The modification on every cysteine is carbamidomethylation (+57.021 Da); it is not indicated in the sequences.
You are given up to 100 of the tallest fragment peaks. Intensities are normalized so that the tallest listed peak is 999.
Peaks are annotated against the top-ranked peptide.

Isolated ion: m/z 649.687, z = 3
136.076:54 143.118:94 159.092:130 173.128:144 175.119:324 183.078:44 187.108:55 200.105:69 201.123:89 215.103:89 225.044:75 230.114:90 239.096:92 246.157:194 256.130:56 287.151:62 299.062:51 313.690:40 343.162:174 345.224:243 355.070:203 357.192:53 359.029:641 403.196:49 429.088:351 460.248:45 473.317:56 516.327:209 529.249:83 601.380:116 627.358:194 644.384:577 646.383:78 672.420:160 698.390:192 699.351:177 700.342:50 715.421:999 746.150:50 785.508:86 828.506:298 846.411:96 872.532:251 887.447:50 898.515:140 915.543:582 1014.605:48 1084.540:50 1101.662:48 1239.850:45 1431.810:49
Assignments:
175.12	y1
246.16	y2
345.22	y3
516.33	y4
644.38	y5
715.42	y6
828.51	y7
915.54	y8
1014.61	y9
215.10	b2
343.16	b3
529.25	b4
699.35	b6
846.41	b7
627.36	y5-NH3
698.39	y6-NH3
898.52	y8-NH3
187.11	a2
173.13	int(SL-CO)
200.11	int(AQ)
201.12	int(SL)
357.19	int(WGI)
159.09	W immonium
Rank 1: VDQWGIFSVSLAQK(+43.01)VAR, fairly confident, 90%
Mods: carbamylation on K14; Elemental formula: C88H139N25O25; Theoretical neutral mass: 1946.0374 Da; Explained intensity: 63%; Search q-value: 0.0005; Precursor neutral mass: 1946.039 Da

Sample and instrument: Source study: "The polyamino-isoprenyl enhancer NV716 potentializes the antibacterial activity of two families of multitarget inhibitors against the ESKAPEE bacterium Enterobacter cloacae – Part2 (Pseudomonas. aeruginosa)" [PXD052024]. The biological source of the sample is Pseudomonas aeruginosa BWHPSA046. Experimental condition: strain: PAO1; material: total cell lysate; extract: streptavidin enrichment of desthiobiotin-clicked proteins. The proteins underwent trypsin digestion. MS instrument: Q Exactive Plus. Charge deconvolution was applied to those fragments whose charge was readable.